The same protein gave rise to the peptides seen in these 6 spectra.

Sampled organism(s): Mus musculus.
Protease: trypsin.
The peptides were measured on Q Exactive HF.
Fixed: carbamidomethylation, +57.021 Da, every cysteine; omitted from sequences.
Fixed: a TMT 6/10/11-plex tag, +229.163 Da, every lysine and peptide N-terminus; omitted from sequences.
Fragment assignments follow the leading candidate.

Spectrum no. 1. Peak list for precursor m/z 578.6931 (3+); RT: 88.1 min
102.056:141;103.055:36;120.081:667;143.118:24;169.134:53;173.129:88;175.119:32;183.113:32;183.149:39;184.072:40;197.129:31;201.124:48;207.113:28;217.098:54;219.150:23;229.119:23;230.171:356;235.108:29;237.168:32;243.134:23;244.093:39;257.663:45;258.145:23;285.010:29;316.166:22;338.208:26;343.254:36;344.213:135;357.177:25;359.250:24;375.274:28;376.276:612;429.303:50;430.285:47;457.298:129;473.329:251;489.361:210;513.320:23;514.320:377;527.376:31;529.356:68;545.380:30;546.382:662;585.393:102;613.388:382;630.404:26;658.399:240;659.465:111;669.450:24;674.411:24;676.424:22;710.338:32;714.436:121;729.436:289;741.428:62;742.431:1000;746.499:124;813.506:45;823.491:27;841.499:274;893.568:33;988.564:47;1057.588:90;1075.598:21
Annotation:
102.056 → imm. E
120.081 → imm. F
173.129 → int. SL-CO
183.113 → int. SL-H2O
201.124 → int. SL
207.113 → int. FS-CO
217.098 → int. FS-H2O
229.119 → int. VE
230.171 → cleaved tag
235.108 → int. FS
258.145 → int. SLG
344.213 → b1
359.250 → y1-NH3
376.276 → y1
429.303 → a2
457.298 → b2
489.361 → y2
514.320 → b3
529.356 → y3-NH3
546.382 → y3
585.393 → a4
613.388 → b4
659.465 → y4
714.436 → a5
742.431 → b5
746.499 → y5
813.506 → a6
823.491 → b6-H2O
841.499 → b6
893.568 → y6
988.564 → b7
1057.588 → b8-H2O
1075.598 → b8
Plausible peptides:
1) NIGVEVFSLGIK | firm

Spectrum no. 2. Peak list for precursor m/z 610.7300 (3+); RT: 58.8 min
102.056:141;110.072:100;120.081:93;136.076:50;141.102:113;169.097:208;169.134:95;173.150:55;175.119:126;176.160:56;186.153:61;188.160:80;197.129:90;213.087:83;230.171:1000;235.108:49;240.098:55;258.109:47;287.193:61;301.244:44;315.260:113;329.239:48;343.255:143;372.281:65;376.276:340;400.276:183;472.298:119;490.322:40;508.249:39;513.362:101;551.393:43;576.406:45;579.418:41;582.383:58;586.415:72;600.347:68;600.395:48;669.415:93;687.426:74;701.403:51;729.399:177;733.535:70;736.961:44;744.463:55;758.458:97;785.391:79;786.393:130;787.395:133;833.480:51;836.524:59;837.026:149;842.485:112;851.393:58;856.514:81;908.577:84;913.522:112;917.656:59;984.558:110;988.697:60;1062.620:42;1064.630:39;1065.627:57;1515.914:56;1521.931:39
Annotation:
102.056 → imm. E
230.171 → cleaved tag
315.260 → a1
343.255 → b1
376.276 → y1
472.298 → b2
551.393 → y6^2+
701.403 → a4
729.399 → b4
733.535 → y2
744.463 → y9^2+
842.485 → b5
913.522 → b6
917.656 → y4
984.558 → b7
988.697 → y5
Plausible peptides:
1) IEQELAAIKK | firm

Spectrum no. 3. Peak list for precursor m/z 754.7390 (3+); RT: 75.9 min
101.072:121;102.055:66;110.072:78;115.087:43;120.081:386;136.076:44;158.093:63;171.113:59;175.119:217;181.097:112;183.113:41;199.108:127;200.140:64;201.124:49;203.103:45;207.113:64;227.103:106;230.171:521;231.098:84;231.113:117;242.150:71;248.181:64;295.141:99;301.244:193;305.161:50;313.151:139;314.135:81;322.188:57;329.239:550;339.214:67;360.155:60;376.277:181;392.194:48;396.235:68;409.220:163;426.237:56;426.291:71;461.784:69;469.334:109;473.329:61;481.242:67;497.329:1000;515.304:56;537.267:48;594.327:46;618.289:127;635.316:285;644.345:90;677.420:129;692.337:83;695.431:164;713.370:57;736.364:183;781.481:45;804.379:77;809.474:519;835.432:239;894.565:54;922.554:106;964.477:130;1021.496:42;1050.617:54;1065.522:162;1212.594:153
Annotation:
101.072 → imm. Q
102.055 → imm. E
120.081 → imm. F
158.093 → y1-NH3
171.113 → int. PT-CO
175.119 → y1
181.097 → int. PT-H2O
183.113 → int. VT-H2O
199.108 → int. PT
201.124 → int. VT
203.103 → int. TE-CO
227.103 → int. PE
230.171 → cleaved tag
231.098 → int. TE
242.150 → int. LQ
295.141 → int. PTN-H2O
301.244 → a1
305.161 → y2-NH3
313.151 → int. PTN
314.135 → int. PES
322.188 → y2
329.239 → b1
392.194 → y3-NH3
409.220 → y3
426.237 → int. PTNL
426.291 → b2
469.334 → a3
481.242 → int. PAPTN
497.329 → b3
594.327 → int. PAPTNL
618.289 → y5-NH3
635.316 → y5
677.420 → b5-H2O
695.431 → b5
736.364 → y6
781.481 → a6
809.474 → b6
835.432 → y7
894.565 → a7
922.554 → b7
964.477 → y8
1050.617 → b8
1065.522 → y9
1212.594 → y10
Plausible peptides:
1) VPAPTNLQFTEVTPESFR | firm

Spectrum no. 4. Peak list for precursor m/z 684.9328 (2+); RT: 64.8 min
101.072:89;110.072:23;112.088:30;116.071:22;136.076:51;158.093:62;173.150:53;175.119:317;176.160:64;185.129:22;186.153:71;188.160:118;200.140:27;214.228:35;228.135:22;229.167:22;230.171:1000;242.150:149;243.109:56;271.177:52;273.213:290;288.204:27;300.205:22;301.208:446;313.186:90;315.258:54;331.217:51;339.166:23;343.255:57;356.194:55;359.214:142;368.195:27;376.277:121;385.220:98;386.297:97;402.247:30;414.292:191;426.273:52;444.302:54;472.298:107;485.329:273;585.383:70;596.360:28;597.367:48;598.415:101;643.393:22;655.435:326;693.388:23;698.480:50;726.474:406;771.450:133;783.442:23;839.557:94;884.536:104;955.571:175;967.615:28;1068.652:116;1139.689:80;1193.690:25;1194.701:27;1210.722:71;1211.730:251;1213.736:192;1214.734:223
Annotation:
101.072 → imm. Q
112.088 → imm. R-NH3
158.093 → y1-NH3
175.119 → y1
185.129 → int. LA
200.140 → int. NI-CO
228.135 → int. NI
230.171 → cleaved tag
242.150 → int. LQ
243.109 → int. QN
271.177 → y2-NH3
273.213 → a1
288.204 → y2
301.208 → b1
313.186 → int. ALQ
356.194 → int. LQN
385.220 → y3-NH3
386.297 → a2
402.247 → y3
414.292 → b2
485.329 → b3
598.415 → b4
643.393 → y5
655.435 → b5
698.480 → a6
726.474 → b6
771.450 → y7
839.557 → b7
884.536 → y8
955.571 → y9
967.615 → b8
1068.652 → y10
Plausible peptides:
1) ALALGALQNIR | firm

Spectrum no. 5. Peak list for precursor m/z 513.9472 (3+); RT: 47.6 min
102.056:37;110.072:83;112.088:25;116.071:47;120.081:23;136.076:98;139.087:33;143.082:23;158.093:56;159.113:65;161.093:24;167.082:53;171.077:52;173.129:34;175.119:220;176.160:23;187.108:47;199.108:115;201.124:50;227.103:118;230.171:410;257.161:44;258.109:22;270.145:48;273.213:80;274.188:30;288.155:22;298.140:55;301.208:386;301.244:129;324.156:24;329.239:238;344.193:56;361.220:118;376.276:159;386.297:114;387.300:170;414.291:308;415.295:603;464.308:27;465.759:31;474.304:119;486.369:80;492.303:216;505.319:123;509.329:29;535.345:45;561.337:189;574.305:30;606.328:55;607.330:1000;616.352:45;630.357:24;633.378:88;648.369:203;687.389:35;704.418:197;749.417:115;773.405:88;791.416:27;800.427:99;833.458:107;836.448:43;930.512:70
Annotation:
112.088 → imm. R-NH3
136.076 → imm. Y
158.093 → y1-NH3
159.113 → int. SV-CO
173.129 → int. SL-CO
175.119 → y1
187.108 → int. SV
201.124 → int. SL
230.171 → cleaved tag
257.161 → y2-NH3
270.145 → int. SSL-H2O
274.188 → y2
288.155 → int. SSL
301.244 → a1
329.239 → b1
344.193 → y3-NH3
361.220 → y3
464.308 → a2
474.304 → y4
492.303 → b2
561.337 → y5
607.330 → b3
630.357 → y6-H2O
648.369 → y6
749.417 → y7
773.405 → b5-H2O
791.416 → b5
836.448 → y8
Plausible peptides:
1) VYDPSTSSLSVR | firm

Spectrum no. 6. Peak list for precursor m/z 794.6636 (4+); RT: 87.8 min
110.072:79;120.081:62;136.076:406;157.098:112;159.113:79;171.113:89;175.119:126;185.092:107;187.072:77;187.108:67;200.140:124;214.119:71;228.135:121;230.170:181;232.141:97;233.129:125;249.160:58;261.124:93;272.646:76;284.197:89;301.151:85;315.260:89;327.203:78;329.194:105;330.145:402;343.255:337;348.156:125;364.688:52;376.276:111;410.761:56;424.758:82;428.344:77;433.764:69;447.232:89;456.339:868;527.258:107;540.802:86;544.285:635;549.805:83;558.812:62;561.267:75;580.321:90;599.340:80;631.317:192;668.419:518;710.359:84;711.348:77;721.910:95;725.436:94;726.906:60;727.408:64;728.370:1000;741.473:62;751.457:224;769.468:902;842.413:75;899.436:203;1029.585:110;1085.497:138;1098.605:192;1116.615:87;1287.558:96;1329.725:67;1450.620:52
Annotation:
136.076 → imm. Y
157.098 → int. PS-CO
159.113 → int. SV-CO
171.113 → int. VA
175.119 → y1
185.092 → int. PS
187.072 → int. GE
187.108 → int. SV
200.140 → int. NI-CO
214.119 → int. VN
228.135 → int. NI
230.170 → cleaved tag
232.141 → y2
233.129 → int. PY-CO
261.124 → int. PY
272.646 → y5^2+
284.197 → int. IVA
301.151 → int. SVN
315.260 → a1
327.203 → int. VNI
330.145 → int. PYS-H2O
343.255 → b1
348.156 → int. PYS
364.688 → y7^2+
428.344 → a2
447.232 → y4
456.339 → b2
527.258 → y5-NH3
544.285 → y5
561.267 → int. PYSVN
631.317 → y6
668.419 → b4
710.359 → y7-H2O
711.348 → y7-NH3
728.370 → y7
741.473 → a5
751.457 → b5-H2O
769.468 → b5
842.413 → y8
899.436 → y9
1029.585 → b7
1085.497 → y11
1098.605 → b8-H2O
1116.615 → b8
1287.558 → y13
1329.725 → b10
1450.620 → y14
Plausible peptides:
1) LIPDTPYSVNIVALYSDGEGNPSPSQGR | firm

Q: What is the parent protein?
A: Collagen alpha-1(XII) chain (Col12a1, Q60847).